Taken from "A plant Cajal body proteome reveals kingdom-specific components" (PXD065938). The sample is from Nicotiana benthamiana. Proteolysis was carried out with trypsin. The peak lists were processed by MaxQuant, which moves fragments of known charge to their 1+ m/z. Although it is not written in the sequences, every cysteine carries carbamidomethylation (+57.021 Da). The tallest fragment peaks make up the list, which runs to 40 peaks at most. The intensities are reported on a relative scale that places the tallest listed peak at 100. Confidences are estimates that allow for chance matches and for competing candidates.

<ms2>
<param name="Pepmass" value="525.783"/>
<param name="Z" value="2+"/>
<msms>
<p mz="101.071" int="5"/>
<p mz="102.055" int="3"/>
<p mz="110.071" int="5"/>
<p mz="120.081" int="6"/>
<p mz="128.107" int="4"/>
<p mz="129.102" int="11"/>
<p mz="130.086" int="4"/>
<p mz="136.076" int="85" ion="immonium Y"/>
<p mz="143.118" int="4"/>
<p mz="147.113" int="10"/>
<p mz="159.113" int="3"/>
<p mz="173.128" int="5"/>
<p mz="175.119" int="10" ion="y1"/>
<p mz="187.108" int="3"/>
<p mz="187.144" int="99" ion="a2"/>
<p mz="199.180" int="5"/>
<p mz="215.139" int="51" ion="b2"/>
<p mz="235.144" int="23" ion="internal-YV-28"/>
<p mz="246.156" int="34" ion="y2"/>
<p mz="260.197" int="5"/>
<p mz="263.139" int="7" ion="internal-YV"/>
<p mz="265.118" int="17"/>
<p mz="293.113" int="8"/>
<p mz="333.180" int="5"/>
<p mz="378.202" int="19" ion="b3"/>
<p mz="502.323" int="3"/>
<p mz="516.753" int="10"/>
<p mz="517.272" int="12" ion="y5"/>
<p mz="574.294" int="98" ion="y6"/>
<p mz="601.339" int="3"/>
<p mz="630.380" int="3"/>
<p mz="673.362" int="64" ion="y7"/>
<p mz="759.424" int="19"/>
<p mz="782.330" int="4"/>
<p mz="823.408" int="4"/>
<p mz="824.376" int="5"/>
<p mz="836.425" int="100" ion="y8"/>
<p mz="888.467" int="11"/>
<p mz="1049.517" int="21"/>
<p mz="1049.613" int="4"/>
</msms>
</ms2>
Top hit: TLYVGGVDAR
Reliability: confident, 99%
Mods: none
Molecular formula: C46H75N13O15